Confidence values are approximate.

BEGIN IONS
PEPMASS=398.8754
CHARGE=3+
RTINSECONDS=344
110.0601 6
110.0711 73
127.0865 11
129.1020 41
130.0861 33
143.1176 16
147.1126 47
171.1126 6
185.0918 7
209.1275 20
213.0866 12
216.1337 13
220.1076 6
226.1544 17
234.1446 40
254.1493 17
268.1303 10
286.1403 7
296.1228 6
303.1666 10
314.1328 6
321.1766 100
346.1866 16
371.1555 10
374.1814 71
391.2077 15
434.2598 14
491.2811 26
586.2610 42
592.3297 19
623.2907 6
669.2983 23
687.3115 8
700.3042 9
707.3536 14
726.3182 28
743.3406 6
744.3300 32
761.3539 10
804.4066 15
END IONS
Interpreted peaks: 147.1126 y1 | 234.1446 y2 | 321.1766 y3 | 434.2598 y4 | 491.2811 y5 | 761.3539 b7 | 129.1020 y1-H2O | 130.0861 y1-NH3 | 216.1337 y2-H2O | 303.1666 y3-H2O | 687.3115 b6-NH3 | 743.3406 b7-H2O | 744.3300 b7-NH3
Match: ESSPFRGLSSK
How sure: 0.95
Monoisotopic mass: 1193.6041 Da; Mass error: +0.3 ppm; Cleavages seen: 5 of 10; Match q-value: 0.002; Measured neutral mass: 1193.604 Da

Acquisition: Cell lysate digested and fractionated offline (about 48 fractions); fractions analysed by LC-MS/MS on an Orbitrap Fusion Lumos, processed with MaxQuant. Protease used: trypsin. For these measurements the instrument was Orbitrap Fusion Lumos.